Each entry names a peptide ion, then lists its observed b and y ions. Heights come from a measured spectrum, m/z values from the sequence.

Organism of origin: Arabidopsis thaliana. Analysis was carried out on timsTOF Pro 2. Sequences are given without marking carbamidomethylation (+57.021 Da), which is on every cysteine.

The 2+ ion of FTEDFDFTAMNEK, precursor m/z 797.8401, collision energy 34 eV
```
m/z 390.198 I 100 y_3
m/z 493.193 I 31 b_4
m/z 592.276 I 65 y_5
m/z 640.261 I 32 b_5
m/z 693.324 I 50 y_6
m/z 755.288 I 42 b_6
m/z 840.392 I 61 y_7
m/z 955.419 I 60 y_8
m/z 1102.487 I 32 y_9
m/z 1217.514 I 55 y_10
m/z 1346.557 I 34 y_11
m/z 1448.568 I 45 b_12
```

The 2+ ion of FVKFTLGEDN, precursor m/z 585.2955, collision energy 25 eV
```
m/z 377.130 I 66 y_3
m/z 434.152 I 100 y_4
m/z 623.355 I 81 b_5
m/z 648.284 I 80 y_6
m/z 736.439 I 18 b_6
m/z 795.352 I 47 y_7
m/z 923.447 I 41 y_8
m/z 1037.530 I 14 b_9
```

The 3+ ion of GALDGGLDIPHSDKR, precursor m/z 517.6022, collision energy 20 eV
```
m/z 370.196 I 100 y_6 2+
m/z 414.198 I 45 b_5
m/z 569.304 I 73 y_10 2+
m/z 597.815 I 13 y_11 2+
m/z 655.328 I 65 y_12 2+
m/z 711.870 I 61 y_13 2+
m/z 739.385 I 35 y_6
m/z 967.496 I 48 y_8
```

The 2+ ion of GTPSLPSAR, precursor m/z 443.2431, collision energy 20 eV
```
m/z 333.188 I 90 y_3
m/z 430.241 I 60 y_4
m/z 543.325 I 100 y_5
m/z 630.357 I 92 y_6
m/z 727.410 I 84 y_7
```

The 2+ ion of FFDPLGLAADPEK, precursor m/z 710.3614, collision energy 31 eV
```
m/z 295.144 I 62 b_2
m/z 373.208 I 56 y_3
m/z 410.171 I 78 b_3
m/z 488.235 I 36 y_4
m/z 630.309 I 51 y_6
m/z 743.393 I 55 y_7
m/z 790.413 I 24 b_7
m/z 800.415 I 28 y_8
m/z 861.451 I 29 b_8
m/z 913.499 I 40 y_9
m/z 1010.552 I 100 y_10
m/z 1047.515 I 52 b_10
m/z 1125.579 I 83 y_11
m/z 1272.647 I 20 y_12
```

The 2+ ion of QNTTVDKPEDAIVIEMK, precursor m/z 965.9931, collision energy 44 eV
```
m/z 344.156 I 49 b_3
m/z 407.196 I 60 y_3
m/z 520.280 I 89 y_4
m/z 544.273 I 68 b_5
m/z 619.348 I 62 y_5
m/z 787.394 I 62 b_7
m/z 918.496 I 20 y_8
m/z 1013.490 I 14 b_9
m/z 1144.592 I 100 y_10
m/z 1199.554 I 78 b_11
```

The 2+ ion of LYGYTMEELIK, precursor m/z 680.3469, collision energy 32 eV
```
m/z 334.176 I 100 b_3
m/z 598.287 I 21 b_5
m/z 631.366 I 41 y_5
m/z 762.407 I 76 y_6
m/z 863.454 I 70 y_7
m/z 1026.518 I 83 y_8
m/z 1083.539 I 79 y_9
m/z 1246.602 I 59 y_10
```

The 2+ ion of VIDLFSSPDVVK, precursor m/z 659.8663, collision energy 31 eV
```
m/z 328.187 I 28 b_3
m/z 441.271 I 79 b_4
m/z 557.329 I 12 y_5
m/z 588.339 I 53 b_5
m/z 644.361 I 66 y_6
m/z 731.393 I 35 y_7
m/z 878.462 I 100 y_8
m/z 1106.573 I 54 y_10
```

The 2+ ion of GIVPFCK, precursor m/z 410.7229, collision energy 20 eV
```
m/z 270.181 I 94 b_3
m/z 307.143 I 59 y_2
m/z 454.212 I 97 y_3
m/z 551.265 I 100 y_4
m/z 650.333 I 63 y_5
```

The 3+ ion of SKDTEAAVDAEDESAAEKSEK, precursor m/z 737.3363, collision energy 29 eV
```
m/z 276.155 I 46 y_2
m/z 425.219 I 97 y_8 2+
m/z 561.251 I 41 b_5
m/z 691.362 I 38 y_6
m/z 703.326 I 100 b_7
m/z 762.399 I 24 y_7
m/z 802.394 I 31 b_8
m/z 849.431 I 49 y_8
m/z 917.421 I 41 b_9
m/z 997.937 I 56 y_19 2+
m/z 1117.501 I 26 b_11
m/z 1222.543 I 47 y_11
m/z 1232.528 I 5 b_12
```

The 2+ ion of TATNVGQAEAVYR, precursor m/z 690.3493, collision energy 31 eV
```
m/z 338.182 I 48 y_2
m/z 388.183 I 46 b_4
m/z 487.251 I 57 b_5
m/z 508.288 I 31 y_4
m/z 637.330 I 70 y_5
m/z 708.367 I 22 y_6
m/z 743.368 I 19 b_8
m/z 836.426 I 69 y_7
m/z 893.448 I 100 y_8
m/z 992.516 I 11 y_9
m/z 1106.559 I 21 y_10
m/z 1207.607 I 20 y_11
```

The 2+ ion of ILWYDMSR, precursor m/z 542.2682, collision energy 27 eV
```
m/z 393.191 I 48 y_3
m/z 508.218 I 37 y_4
m/z 671.282 I 59 y_5
m/z 857.361 I 100 y_6
m/z 970.445 I 74 y_7
```

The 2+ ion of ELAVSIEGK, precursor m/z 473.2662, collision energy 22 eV
```
m/z 333.177 I 71 y_3
m/z 446.261 I 51 y_4
m/z 500.271 I 64 b_5
m/z 533.293 I 100 y_5
m/z 632.361 I 24 y_6
m/z 703.398 I 71 y_7
```